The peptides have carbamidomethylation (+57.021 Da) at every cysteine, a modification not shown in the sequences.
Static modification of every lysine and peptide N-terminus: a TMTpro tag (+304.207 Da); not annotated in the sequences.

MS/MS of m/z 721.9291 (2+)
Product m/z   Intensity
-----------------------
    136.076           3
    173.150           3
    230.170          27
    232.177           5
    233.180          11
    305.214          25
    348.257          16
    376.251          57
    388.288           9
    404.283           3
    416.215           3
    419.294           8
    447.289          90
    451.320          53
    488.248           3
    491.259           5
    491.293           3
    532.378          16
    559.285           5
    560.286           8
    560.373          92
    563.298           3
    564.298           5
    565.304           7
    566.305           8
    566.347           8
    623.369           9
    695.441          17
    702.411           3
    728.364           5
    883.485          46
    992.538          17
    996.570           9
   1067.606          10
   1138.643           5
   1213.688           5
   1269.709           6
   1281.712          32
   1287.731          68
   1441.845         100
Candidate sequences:
1. AAIYPGDK [0.99]
Mods: only the fixed ones; Matched intensity: 57%; Bonds covered: 6 of 7; Source protein: NADH dehydrogenase [ubiquinone] 1 beta subcomplex subunit 6 (NDUFB6, A0A9F2R1L6); Precursor neutral mass: 1441.844 Da
Marked peaks:
mz,ion
560.373,b3
447.289,b2
376.251,b1
451.320,y1
883.485,y5
305.214,intact tag
992.538,b7
348.257,a1
532.378,a3
1067.606,y7
996.570,y6
623.369,y3
566.347,y2
419.294,a2
136.076,Y immonium
702.411,y4-H2O

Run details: Organism: Python bivittatus. Proteins were proteolysed with trypsin. Tandem mass spectra were obtained on Q Exactive HF-X. The software merged each recognised isotope cluster into one peak at charge 1.